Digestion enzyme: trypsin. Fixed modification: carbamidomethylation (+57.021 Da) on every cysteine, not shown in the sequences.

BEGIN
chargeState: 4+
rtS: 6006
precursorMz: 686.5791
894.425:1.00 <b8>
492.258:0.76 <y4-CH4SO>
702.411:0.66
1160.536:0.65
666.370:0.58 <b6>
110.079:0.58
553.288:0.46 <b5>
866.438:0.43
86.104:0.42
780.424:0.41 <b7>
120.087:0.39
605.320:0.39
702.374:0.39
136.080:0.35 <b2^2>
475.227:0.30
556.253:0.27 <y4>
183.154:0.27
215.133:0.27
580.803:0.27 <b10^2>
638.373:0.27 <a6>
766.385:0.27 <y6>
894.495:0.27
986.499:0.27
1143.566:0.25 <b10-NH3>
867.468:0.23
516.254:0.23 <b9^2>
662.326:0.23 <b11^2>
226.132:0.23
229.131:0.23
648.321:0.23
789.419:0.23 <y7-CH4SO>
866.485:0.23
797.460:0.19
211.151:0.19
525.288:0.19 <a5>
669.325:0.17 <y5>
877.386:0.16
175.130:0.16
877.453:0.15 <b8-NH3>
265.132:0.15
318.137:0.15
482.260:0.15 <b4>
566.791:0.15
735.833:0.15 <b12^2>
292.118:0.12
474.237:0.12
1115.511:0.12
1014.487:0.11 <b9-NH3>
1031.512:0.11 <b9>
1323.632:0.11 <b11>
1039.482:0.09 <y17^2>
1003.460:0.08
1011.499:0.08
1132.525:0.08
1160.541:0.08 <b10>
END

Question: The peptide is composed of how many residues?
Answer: 23 residues.

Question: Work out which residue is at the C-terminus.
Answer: Arginine, written R.

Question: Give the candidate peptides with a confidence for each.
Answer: RNPNAINNHEYFIGSYSPIFM[Oxidation]SR
Certainty: very strong, 99%